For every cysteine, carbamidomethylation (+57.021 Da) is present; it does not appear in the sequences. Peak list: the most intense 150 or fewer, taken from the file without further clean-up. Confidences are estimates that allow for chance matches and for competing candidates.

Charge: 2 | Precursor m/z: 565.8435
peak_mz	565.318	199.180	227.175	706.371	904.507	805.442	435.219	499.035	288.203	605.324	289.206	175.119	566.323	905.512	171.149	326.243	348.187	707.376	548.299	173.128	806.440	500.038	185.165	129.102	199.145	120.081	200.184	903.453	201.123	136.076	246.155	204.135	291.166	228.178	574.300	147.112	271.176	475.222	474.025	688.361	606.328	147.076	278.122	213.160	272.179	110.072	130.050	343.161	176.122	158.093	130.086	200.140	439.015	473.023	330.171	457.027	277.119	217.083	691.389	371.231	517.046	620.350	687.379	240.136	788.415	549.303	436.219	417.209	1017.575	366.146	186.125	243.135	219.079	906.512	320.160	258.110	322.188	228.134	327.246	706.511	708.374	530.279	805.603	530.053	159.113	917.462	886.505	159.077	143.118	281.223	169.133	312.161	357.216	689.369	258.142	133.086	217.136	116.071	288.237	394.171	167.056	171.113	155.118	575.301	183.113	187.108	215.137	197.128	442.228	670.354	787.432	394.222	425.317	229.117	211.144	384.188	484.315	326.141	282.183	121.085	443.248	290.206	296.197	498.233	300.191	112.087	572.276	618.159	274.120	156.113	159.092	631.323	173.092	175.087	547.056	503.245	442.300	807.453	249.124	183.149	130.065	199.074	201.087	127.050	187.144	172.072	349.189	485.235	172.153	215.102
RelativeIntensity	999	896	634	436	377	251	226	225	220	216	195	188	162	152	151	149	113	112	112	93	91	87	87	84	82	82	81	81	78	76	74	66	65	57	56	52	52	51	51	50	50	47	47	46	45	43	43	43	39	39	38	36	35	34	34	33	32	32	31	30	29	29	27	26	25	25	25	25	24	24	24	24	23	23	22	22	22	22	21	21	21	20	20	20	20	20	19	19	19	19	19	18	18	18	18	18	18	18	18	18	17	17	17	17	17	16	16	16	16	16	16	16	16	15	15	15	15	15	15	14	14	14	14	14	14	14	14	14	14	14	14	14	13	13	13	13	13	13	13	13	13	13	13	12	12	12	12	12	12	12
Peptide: LIVVTGLSGSGK [0.99]
Modifications: none
Precursor mass error: +1.6 ppm
Explained intensity: 55%
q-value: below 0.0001
Assignments: 147.112 = y1, 204.135 = y2, 291.166 = y3, 348.187 = y4, 435.219 = y5, 548.299 = y6, 605.324 = y7, 706.371 = y8, 805.442 = y9, 904.507 = y10, 227.175 = b2, 326.243 = b3, 129.102 = y1-H2O, 130.086 = y1-NH3, 186.125 = y2-H2O, 187.108 = y2-NH3, 417.209 = y5-H2O, 688.361 = y8-H2O, 787.432 = y9-H2O, 788.415 = y9-NH3, 394.222 = y9-H2O++, 886.505 = y10-H2O, 199.180 = a2, 143.118 = internal-GL-CO, 159.077 = internal-TG, 171.113 = internal-GL, 171.149 = internal-VV-CO, 173.128 = internal-VT-CO, 183.113 = internal-VT-H2O, 185.165 = internal-IV-CO, 199.145 = internal-VV, 201.123 = internal-VT, 213.160 = internal-IV, 240.136 = internal-VTG-H2O, 258.142 = internal-VTG, 282.183 = internal-VVT-H2O, 300.191 = internal-VVT, 371.231 = internal-VTGL, 172.153 = internal-VV-CO isotope, 200.184 = a2 isotope, 228.178 = b2 isotope, 327.246 = b3 isotope, 349.189 = y4 isotope, 436.219 = y5 isotope, 549.303 = y6 isotope, 606.328 = y7 isotope, 689.369 = y8-H2O isotope, 707.376 = y8 isotope, 708.374 = y8 2nd isotope, 806.440 = y9 isotope, 905.512 = y10 isotope, 906.512 = y10 2nd isotope

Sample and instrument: Protease for the digest: trypsin. Which instrument and fragmentation? Q Exactive and HCD.